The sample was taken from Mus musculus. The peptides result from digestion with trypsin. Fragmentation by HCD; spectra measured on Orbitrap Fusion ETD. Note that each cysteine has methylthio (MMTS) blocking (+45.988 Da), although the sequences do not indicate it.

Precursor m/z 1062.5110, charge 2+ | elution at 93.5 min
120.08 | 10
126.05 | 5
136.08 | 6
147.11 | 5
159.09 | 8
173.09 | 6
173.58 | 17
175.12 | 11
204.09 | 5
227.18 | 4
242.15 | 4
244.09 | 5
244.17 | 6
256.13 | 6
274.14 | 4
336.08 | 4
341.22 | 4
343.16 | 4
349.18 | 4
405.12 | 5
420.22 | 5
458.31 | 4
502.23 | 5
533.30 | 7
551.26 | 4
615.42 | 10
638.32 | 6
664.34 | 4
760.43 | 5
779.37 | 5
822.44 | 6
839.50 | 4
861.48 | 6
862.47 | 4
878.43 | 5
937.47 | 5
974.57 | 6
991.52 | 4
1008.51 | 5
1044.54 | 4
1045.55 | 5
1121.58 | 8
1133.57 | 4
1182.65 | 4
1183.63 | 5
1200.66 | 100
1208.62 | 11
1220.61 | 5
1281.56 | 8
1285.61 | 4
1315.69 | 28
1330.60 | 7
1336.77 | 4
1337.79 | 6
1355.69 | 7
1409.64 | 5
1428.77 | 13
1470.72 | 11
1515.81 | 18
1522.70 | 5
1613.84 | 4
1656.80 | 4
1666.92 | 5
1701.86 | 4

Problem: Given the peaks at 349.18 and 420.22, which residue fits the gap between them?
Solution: It works out to 71.04, which fits alanine (A) (residue mass 71.04).

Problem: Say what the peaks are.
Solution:
m/z 175.12: y1
m/z 349.18: y3
m/z 420.22: y4
m/z 533.30: y5
m/z 760.43: y7
m/z 861.48: y8
m/z 974.57: y9
m/z 1200.66: y11
m/z 1315.69: y12
m/z 1428.77: y13
m/z 1515.81: y14
m/z 173.09: b2
m/z 274.14: b3
m/z 1182.65: y11-H2O
m/z 1183.63: y11-NH3
m/z 256.13: b3-H2O
m/z 405.12: b4-H2O
m/z 227.18: internal-IL
m/z 336.08: internal-CW
m/z 341.22: internal-NIL
m/z 502.23: internal-WSLD
m/z 159.09: imm. W

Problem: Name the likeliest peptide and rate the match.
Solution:
1) TATCWSLDPELTNILASSR | 99%

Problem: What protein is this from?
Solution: Angiotensin-converting enzyme (Ace, P09470), residues 167 to 185.